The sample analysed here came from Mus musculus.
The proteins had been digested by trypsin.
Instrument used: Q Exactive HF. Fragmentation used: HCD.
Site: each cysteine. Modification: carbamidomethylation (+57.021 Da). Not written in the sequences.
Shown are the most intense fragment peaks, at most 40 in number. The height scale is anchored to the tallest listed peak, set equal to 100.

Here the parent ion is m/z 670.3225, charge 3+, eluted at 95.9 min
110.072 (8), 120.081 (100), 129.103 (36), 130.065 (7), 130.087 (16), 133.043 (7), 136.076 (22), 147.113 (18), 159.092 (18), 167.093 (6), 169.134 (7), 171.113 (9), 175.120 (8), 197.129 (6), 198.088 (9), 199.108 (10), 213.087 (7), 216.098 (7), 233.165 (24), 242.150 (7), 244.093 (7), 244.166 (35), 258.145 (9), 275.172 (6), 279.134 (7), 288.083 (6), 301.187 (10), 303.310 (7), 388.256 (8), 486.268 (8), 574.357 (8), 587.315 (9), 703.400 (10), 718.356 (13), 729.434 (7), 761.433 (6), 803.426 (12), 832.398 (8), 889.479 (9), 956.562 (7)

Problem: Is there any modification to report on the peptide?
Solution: No, none to report.

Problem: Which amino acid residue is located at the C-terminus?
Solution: The residue is lysine (K).

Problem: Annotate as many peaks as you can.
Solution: y1 at 147.113; y2 at 275.172; y3 at 388.256; y4++ at 244.166; y5 at 574.357; y6 at 703.400; y7 at 889.479; b4 at 486.268; b5 at 587.315; b6 at 718.356; b7 at 832.398; y1-H2O at 129.103; y1-NH3 at 130.087; y2-NH3 at 258.145; imm(C(cam)) at 133.043; imm(W) at 159.092

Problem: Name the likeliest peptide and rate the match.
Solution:
- SRLETMNQCWESVLQK (good)

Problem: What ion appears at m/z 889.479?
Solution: m/z 889.479: y7, the last 7 residues (WESVLQK), charge 1+.

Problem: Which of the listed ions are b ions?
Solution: b4, b5, b6 and b7.